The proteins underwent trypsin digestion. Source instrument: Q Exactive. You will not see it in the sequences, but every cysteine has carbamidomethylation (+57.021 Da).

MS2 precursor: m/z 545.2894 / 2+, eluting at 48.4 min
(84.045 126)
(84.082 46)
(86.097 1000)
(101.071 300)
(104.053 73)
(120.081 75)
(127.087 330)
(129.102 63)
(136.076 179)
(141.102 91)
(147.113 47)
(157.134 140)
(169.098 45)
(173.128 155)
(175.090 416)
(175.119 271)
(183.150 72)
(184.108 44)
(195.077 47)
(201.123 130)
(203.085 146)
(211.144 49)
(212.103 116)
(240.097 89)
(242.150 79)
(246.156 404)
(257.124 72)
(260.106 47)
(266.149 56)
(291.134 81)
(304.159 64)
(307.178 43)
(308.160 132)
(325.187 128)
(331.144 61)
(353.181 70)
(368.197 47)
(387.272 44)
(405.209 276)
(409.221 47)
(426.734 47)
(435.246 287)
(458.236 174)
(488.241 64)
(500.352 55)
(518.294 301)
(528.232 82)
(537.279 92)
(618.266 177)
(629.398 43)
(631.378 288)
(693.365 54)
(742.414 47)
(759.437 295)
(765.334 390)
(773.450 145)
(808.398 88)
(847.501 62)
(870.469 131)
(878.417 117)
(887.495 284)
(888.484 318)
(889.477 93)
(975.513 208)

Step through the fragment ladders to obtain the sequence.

The precursor ion at m/z 545.2894 carries charge 2+, so its neutral mass is 1088.564 Da.

y series read C-terminus first; origin at water plus a proton (19.018):
y1 175.119: +156.101 = R
y2 304.159: +129.040 = E
y3 405.209: +101.050 = T
y4 518.294: +113.085 = L/I
y5 631.378: +113.084 = L/I
y6 759.437: +128.059 = Q
y7 887.495: +128.058 = Q
Step from the last y ion to MH+: 202.08 = a gap consistent with A + M, or D + S, or T + T

Series: b; read from: N-terminus; start: a proton (1.007):
b2 203.085: +202.078 = a gap consistent with A + M, or D + S, or T + T
b3 331.144: +128.059 = Q

The steps fix [202.078]QQLLTER, where a mass stands for residues that they leave open. Leu and Ile weigh the same, so both are written L.

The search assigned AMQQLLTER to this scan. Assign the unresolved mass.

AM weighs 202.078, for the gap of 202.078.
Its calculated mass is 1088.565 Da, and the precursor gives 1088.564.

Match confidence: 0.99
Annotated peaks: 84.045 (imm. E-H2O); 86.097 (imm. L/I); 101.071 (imm. Q); 104.053 (imm. M); 175.090 (a2); 175.119 (y1); 203.085 (b2); 242.150 (int(QL)); 257.124 (int(QQ)); 260.106 (int(MQ)); 304.159 (y2); 331.144 (b3); 405.209 (y3); 435.246 (y7-H2O^2); 518.294 (y4); 631.378 (y5); 742.414 (y6-NH3); 759.437 (y6); 870.469 (y7-NH3); 887.495 (y7)
Further peaks fit a co-eluting peptide: NPLFCPDAR, 2+, precursor 545.26. Ions: 212.103 (b2); 246.156 (y2); 325.187 (b3); 458.236 (y4); 618.266 (y5); 765.334 (y6); 878.417 (y7)